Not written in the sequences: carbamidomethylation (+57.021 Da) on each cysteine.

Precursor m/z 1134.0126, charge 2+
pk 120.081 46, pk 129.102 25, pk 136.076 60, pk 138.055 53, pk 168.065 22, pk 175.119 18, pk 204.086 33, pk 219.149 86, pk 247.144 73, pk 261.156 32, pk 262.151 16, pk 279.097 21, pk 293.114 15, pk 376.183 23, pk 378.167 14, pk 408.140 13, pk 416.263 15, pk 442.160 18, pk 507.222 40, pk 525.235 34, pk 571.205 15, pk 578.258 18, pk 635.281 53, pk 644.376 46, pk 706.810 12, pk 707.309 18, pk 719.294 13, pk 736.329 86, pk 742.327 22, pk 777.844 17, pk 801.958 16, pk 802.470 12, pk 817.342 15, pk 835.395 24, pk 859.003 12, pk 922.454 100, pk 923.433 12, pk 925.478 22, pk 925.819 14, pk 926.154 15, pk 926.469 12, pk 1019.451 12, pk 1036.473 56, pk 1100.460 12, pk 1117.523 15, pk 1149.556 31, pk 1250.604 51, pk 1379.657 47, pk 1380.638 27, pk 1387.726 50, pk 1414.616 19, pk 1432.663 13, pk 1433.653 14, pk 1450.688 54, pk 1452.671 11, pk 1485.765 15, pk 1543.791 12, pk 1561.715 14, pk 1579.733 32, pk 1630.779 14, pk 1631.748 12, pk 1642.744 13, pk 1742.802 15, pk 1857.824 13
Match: FVYDYEAETLNSVTGAMDNK
Match probability: 99%
Modified residues: none
Precursor error: +0.3 ppm
Protein: Vitellogenin domain-containing protein (pum2, A0A8C4GTF6)
Species: Dicentrarchus labrax
Measured neutral mass: 2266.011 Da
Order taken from the database: F1-V2, N11-S12, N19-K20
Identified fragments:
120.081	Imm-F
129.102	y1-H2O
136.076	Imm-Y
219.149	a2
247.144	b2
261.156	y2
279.097	int. YD
293.114	int. YE
376.183	y3
378.167	int. VYD
408.140	int. DYE
442.160	int. YDY
507.222	y4
525.235	b4
571.205	int. YDYE
578.258	y5
635.281	y6
736.329	y7
817.342	b6
835.395	y8
1019.451	y10-NH3
1036.473	y10
1100.460	b9-H2O
1149.556	y11
1250.604	y12
1379.657	y13
1414.616	b12-H2O
1432.663	y14-H2O
1433.653	y14-NH3
1450.688	y14
1561.715	y15-H2O
1579.733	y15
1742.802	y16
1857.824	y17

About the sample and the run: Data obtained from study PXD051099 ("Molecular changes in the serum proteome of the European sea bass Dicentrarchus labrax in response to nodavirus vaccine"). The analysed material came from Dicentrarchus labrax. Sample conditions: material: blood serum. Digested with trypsin. What were the spectra measured on? Orbitrap Exploris 480.